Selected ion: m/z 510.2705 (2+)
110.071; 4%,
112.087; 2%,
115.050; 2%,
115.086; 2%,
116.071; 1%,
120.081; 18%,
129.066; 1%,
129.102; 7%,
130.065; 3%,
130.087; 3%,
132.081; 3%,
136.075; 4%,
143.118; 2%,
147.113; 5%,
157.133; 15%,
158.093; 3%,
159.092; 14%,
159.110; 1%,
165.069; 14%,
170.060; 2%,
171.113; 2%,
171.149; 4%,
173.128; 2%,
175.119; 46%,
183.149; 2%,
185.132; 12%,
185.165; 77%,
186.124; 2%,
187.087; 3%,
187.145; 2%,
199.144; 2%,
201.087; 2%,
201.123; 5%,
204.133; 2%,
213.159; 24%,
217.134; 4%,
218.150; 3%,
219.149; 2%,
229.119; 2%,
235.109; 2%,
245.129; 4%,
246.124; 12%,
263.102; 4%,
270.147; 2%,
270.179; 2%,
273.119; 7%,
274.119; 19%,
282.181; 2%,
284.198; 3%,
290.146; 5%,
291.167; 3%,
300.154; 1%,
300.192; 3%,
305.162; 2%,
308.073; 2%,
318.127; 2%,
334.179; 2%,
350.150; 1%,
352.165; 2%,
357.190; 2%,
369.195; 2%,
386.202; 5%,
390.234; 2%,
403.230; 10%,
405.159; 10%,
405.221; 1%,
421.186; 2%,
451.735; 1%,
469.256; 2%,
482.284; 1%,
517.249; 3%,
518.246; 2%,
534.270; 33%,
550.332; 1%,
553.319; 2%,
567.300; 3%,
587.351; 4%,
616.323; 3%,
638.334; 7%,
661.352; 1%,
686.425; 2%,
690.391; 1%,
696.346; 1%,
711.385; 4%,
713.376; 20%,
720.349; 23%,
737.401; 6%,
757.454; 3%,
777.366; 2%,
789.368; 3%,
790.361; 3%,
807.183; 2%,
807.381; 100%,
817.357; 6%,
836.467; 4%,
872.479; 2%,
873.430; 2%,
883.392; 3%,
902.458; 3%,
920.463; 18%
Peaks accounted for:
- y1 +R, 175.119
- y2 +D, 290.146
- y3 +I, 403.230
- y4 +M, 534.270
- y5 +W, 720.349
- y6 +S, 807.381
- y7 +L, 920.463
- b2 +VL, 213.159
- b3 +S, 300.192
- y1-NH3, 158.093
- y2-NH3, 273.119
- y3-NH3, 386.202
- y4-NH3, 517.249
- y5-NH3^2, 352.165
- y6-H2O, 789.368
- y6-NH3, 790.361
- y7-H2O, 902.458
- y7-H2O^2, 451.735
- b3-H2O, 282.181
- a2, 185.165
- internal LS-CO, 173.128
- internal LS, 201.123
- internal ID, 229.119
- internal SW-CO, 246.124
- internal SW, 274.119
- internal WM, 318.127
- internal SWM, 405.159
- internal LSWM, 518.246
- imm(R-NH3), 112.087
- imm(W), 159.092
Peptide call: VLSWMIDR - near certain
Modifications: none; Precursor mass error: -0.5 ppm; Backbone bonds with an ion: 7 of 7; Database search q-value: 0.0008; Protein match: Phosphoenolpyruvate carboxykinase [GTP] (pckG, Q1LHC7); Position in protein: 532-539; Organism: Cupriavidus metallidurans; Precursor neutral mass: 1018.526 Da

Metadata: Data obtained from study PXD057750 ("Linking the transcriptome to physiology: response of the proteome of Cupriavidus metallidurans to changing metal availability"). The sample material stems from Cupriavidus metallidurans CH34. Conditions of this sample: medium: Tris-buffered mineral salt medium with sodium gluconate. The digestion used trypsin. Instrument: Orbitrap Exploris 480, HCD.